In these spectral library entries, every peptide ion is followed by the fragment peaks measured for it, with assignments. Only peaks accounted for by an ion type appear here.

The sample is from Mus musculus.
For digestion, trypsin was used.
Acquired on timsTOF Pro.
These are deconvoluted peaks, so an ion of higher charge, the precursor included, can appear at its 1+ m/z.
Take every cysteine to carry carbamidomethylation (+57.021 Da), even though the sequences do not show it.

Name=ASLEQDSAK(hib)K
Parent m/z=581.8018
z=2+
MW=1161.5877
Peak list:
361.244	21 "y(2)",
383.195	26 "b(4)-H2O",
401.204	50 "b(4)",
488.233	14 "int DSAK(hib)",
502.765	84 "y(8)^2",
512.237	35 "b(5)-NH3",
519.314	66 "y(4)",
537.276	18 "y(9)-H2O^2",
546.284	48 "y(9)^2",
634.341	197 "y(5)",
644.287	18 "b(6)",
731.326	19 "b(7)",
744.389	12 "y(6)-H2O",
745.371	54 "y(6)-NH3",
762.400	225 "y(6)",
873.426	53 "y(7)-H2O",
891.446	447 "y(7)",
998.476	12 "b(9)-H2O",
1004.531	54 "y(8)",
1016.493	62 "b(9)",
1091.560	15 "y(9)",
1162.598	999 "prec"
Probability: 90%